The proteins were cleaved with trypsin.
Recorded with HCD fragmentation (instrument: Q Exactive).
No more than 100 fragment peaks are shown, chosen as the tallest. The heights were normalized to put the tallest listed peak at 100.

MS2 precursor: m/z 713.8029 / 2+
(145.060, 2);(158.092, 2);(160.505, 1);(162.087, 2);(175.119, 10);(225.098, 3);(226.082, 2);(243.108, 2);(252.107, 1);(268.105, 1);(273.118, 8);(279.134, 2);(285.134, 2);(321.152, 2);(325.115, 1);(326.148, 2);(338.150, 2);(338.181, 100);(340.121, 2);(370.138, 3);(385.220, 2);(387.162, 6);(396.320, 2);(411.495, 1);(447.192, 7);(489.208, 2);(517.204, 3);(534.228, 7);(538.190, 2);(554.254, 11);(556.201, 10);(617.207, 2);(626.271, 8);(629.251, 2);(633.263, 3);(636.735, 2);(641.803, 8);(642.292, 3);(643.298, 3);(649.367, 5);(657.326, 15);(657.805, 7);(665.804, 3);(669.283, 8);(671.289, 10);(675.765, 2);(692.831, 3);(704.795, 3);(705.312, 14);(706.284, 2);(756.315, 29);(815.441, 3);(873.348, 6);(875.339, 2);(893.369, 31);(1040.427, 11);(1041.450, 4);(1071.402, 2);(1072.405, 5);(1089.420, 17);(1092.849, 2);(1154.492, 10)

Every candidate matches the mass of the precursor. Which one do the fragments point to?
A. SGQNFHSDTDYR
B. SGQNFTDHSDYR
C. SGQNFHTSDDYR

A, peptide SGQNFHSDTDYR. The b and y ions that match come to 15 for A, 11 for B and 13 for C.

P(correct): 0.99
Fragment assignments: 175.119 = y1, 338.181 = y2, 554.254 = y4, 669.283 = y5, 756.315 = y6, 893.369 = y7, 447.192 = y7²⁺, 1154.492 = y9, 145.060 = b2, 273.118 = b3, 387.162 = b4, 534.228 = b5, 671.289 = b6, 873.348 = b8, 1089.420 = b10, 158.092 = y1-NH3, 321.152 = y2-NH3, 633.263 = y10-NH3²⁺, 370.138 = b4-NH3, 517.204 = b5-NH3, 1071.402 = b10-H2O, 1072.405 = b10-NH3, 704.795 = prec-H2O²⁺, 225.098 = int. HS, 243.108 = int. QN, 285.134 = int. FH